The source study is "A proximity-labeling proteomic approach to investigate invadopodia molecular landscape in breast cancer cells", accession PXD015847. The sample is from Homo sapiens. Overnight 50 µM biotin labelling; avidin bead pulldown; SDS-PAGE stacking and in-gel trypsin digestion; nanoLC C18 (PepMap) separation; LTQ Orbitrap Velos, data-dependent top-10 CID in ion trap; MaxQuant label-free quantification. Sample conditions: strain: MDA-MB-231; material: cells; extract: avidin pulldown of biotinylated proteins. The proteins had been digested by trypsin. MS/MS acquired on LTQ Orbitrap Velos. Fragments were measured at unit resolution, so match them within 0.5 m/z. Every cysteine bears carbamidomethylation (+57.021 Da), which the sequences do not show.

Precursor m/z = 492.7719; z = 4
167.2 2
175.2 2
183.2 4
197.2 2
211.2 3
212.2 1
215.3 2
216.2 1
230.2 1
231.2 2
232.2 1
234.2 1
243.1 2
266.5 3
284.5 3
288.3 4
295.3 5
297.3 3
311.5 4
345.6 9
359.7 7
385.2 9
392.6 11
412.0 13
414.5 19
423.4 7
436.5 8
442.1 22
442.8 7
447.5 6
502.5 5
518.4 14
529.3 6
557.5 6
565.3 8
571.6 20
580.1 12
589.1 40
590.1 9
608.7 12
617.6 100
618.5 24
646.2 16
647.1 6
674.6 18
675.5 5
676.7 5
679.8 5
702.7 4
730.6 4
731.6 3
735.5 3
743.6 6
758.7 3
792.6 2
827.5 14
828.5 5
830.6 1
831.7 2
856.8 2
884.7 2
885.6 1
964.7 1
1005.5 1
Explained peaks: none
Proposed sequence: no reliable match